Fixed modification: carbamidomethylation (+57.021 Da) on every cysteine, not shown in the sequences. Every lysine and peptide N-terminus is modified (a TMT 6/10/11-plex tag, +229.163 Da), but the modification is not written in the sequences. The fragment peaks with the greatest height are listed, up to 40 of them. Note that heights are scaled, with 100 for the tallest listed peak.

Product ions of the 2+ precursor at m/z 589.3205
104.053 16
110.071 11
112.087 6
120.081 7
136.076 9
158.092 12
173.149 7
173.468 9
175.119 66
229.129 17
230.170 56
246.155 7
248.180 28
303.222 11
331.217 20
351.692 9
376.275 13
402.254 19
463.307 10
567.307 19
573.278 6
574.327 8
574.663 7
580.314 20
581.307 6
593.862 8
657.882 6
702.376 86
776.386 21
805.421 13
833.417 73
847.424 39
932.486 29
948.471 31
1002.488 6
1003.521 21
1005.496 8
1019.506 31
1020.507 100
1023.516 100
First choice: TAWNMVAR, near certain, 99%
Modified residues: only the fixed ones
Elemental formula: C49[13C]4H85N14[15N]O13S
Calculated mass: 1176.6277 Da
Precursor mass error: -1.0 ppm
Protein match: AAA+ ATPase domain-containing protein (CTHT_0001590, G0RZ38)
Protein positions: 703-710
Organism: Chaetomium thermophilum
Residues the ladder does not order: W3-N4
Ion assignments: 702.376 -> b4, 833.417 -> b5, 175.119 -> y1, 230.170 -> tag ion, 847.424 -> y7, 932.486 -> b6, 776.386 -> y6, 1003.521 -> b7, 331.217 -> b1, 580.314 -> p-H2O++, 402.254 -> b2, 229.129 -> y2-NH3, 104.053 -> immonium M, 805.421 -> a5, 158.092 -> y1-NH3, 303.222 -> a1, 246.155 -> y2, 112.087 -> immonium R-NH3, 573.278 -> y5-NH3

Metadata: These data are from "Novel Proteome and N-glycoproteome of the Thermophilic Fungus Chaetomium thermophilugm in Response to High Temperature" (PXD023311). The sample originates from Thermochaetoides thermophila. Sample conditions: strain: CGMCC 3.17990; material: mycelium; medium: CCM medium; time: 3 days growth; temperature: 30, 50 and 55 °C mixed in one TMT set; fraction: 12. The proteins underwent trypsin digestion. Run on Q Exactive Plus, fragmented with HCD.